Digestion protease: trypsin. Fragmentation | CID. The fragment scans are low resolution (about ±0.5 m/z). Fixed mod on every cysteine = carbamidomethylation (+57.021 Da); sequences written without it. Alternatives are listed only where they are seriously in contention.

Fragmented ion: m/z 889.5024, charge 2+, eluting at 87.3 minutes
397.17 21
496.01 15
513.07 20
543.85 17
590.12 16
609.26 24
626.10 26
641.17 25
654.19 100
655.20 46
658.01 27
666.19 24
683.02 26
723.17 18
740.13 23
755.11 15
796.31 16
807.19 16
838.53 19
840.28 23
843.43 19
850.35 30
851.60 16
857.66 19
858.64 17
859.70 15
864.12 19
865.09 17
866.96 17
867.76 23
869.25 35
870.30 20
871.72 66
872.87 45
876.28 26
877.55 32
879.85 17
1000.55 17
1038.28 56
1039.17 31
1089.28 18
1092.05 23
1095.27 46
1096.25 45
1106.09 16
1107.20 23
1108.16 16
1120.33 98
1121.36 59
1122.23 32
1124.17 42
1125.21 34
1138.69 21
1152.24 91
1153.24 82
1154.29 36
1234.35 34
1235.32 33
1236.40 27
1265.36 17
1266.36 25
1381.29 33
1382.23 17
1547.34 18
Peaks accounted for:
- y6, 654.19
- y11, 1152.24
- y11 isotope, 1153.24
- y9, 1038.28
- y6 isotope, 655.20
- y10, 1095.27
- b11, 1124.17
- b11 isotope, 1125.21
- y9 isotope, 1039.17
- b6, 626.10
- b7, 683.02
- b7-NH3, 666.19
- y7, 840.28
- b8, 740.13
- b11-NH3, 1107.20
- b5, 513.07
- b8-NH3, 723.17
- y12, 1265.36
- y15++, 796.31
- b11-NH3 isotope, 1108.16
- b5-NH3, 496.01
Call: DAVNLLGGPTWPVLLGR
Confidence in the match: confident
Modified residues: none
Formula: C82H132N22O22
Calculated monoisotopic mass: 1776.9887 Da
Mass error: +0.9 ppm
Share of listed intensity explained: 40%
Cleavages seen: 7 of 16
Precursor neutral mass: 1776.990 Da
Order not fixed by the main ion series: D1-A2, V3-L5, P9-T10, P12-R17